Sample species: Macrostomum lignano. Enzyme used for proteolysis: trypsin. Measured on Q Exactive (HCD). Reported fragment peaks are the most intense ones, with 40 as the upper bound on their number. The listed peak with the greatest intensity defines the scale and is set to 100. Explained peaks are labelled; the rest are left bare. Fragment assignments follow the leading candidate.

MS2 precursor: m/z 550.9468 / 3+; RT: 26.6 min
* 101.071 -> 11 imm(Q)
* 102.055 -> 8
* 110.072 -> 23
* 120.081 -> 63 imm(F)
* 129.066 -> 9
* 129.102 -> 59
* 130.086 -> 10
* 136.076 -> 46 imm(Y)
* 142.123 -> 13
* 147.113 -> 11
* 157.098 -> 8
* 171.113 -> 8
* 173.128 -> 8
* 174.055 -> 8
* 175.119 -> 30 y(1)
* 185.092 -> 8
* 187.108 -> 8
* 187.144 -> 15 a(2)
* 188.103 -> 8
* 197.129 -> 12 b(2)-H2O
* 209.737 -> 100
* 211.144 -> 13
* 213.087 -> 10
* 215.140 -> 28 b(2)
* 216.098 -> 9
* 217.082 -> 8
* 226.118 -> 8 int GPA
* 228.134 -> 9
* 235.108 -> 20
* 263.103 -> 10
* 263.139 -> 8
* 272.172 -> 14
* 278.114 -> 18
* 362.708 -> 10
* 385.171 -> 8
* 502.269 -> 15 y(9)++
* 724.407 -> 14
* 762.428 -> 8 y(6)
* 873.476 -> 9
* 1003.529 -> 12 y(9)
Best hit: LTDFGNPSGPAQYKR
Probability correct: 0.90
Other possibilities: none close
Modified residues: none
Molecular formula: C73H111N21O23
Calculated mass: 1649.8162 Da
Precursor error: +1.5 ppm
Explained intensity: 36%
Bonds covered: 4 of 14
Neutral mass: 1649.819 Da
Residues the ladder does not order: L1-T2, D3-N6, P7-G9, P10-K14